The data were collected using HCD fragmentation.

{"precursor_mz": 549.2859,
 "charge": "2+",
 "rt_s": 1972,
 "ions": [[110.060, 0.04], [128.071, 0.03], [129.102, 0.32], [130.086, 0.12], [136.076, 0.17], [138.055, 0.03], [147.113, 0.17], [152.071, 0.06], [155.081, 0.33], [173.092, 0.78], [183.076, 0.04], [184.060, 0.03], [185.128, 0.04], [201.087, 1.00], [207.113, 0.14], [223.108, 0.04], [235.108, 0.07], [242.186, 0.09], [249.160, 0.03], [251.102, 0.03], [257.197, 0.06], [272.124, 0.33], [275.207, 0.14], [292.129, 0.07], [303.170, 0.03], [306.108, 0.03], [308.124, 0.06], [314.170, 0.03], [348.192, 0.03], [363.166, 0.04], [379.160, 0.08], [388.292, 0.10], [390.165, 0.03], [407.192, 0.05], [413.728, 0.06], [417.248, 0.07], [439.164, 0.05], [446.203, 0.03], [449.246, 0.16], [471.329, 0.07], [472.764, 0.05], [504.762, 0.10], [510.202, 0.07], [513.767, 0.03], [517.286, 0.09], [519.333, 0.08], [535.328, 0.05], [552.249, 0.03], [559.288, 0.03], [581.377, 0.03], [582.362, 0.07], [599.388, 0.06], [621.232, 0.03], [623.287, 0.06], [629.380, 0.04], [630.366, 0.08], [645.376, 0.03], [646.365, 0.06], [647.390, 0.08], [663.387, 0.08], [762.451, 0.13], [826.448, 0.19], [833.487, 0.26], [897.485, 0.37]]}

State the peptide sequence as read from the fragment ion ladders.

The neutral mass of the precursor (m/z 549.2859, 2+) is 1096.557 Da.

We read the y series from the C-terminus, starting from water plus a proton (19.018):
y1 147.113: +128.095 = K
y2 275.207: +128.094 = K
y3 388.292: +113.085 = L/I
y4 535.328: +147.036 = M(+15.99)
y5 663.387: +128.059 = Q
y6 826.448: +163.061 = Y
y7 897.485: +71.037 = A
What remains between the final y ion and the whole peptide (MH+)? 200.08 = a gap (could be A + E, in either order)

With a proton (1.007) as the starting point, the b ladder from the N-terminus reads:
b2 201.087: +200.080 = a gap (could be A + E, in either order)
b3 272.124: +71.037 = A

These singly charged ions give only part of the sequence: <gap 200.080>AYQM[+15.9949]LKK. Read L as L or I.

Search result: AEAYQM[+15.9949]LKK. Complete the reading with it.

200.080: AE, 200.080 by calculation
Calculated mass 1096.559 Da; observed 1096.557 Da.

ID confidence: near certain, 99%
Explained peaks:
129.102 y1-H2O
130.086 y1-NH3
136.076 imm. Y
147.113 y1
173.092 a2
183.076 b2-H2O
201.087 b2
207.113 int AY-CO
235.108 int AY
242.186 int LK
257.197 y2-H2O
272.124 b3
275.207 y2
292.129 int YQ
363.166 int AYQ
388.292 y3
413.728 y6++
417.248 y7-CH4SO++
439.164 int YQM[+15.9949]
449.246 y7++
471.329 y4-CH4SO
504.762 y8-H2O++
510.202 int AYQM[+15.9949]
513.767 y8++
517.286 parent-CH4SO++
535.328 y4
552.249 int YQM[+15.9949]L
599.388 y5-CH4SO
646.365 y5-NH3
663.387 y5
762.451 y6-CH4SO
826.448 y6
833.487 y7-CH4SO
897.485 y7